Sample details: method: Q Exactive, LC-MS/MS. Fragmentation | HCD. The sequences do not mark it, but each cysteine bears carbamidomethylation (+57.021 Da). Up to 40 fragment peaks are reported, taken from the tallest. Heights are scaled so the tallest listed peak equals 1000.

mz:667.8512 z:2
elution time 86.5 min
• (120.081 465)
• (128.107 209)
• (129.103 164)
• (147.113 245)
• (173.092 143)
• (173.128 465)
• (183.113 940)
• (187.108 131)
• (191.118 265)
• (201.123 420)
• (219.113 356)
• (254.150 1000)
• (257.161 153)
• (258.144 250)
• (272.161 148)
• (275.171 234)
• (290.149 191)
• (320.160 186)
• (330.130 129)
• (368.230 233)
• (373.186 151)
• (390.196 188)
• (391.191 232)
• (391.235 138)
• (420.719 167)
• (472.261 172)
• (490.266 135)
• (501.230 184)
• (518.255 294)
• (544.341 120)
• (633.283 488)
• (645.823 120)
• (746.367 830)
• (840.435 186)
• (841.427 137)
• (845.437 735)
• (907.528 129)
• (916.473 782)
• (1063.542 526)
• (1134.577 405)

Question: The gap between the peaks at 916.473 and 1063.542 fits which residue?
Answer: The interval measures 147.069 and matches phenylalanine (F), residue mass 147.068.

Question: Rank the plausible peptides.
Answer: VTAFAVLDQDQK, 0.99

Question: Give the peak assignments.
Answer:
120.081	imm F
129.103	y(1)-18
147.113	y(1)
173.092	internal TA
173.128	a(2)
183.113	b(2)-18
191.118	internal AF-28
201.123	b(2)
219.113	internal AF
254.150	b(3)-18
257.161	y(2)-18
258.144	y(2)-17
272.161	b(3)
275.171	y(2)
290.149	internal AFA
320.160	internal TAF
390.196	y(3)
490.266	b(5)
501.230	y(4)-17
518.255	y(4)
633.283	y(5)
746.367	y(6)
845.437	y(7)
916.473	y(8)
1063.542	y(9)
1134.577	y(10)

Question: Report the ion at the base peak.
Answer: The peak at m/z 254.150 is b(3)-18: the first 3 residues (VTA), charge 1+ after loss of water.

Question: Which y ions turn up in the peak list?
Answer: y1, y2, y3, y4, y5, y6, y7, y8, y9 and y10.

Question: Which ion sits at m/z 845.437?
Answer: It is y(7) at m/z 845.437: the last 7 residues (VLDQDQK), charge 1+.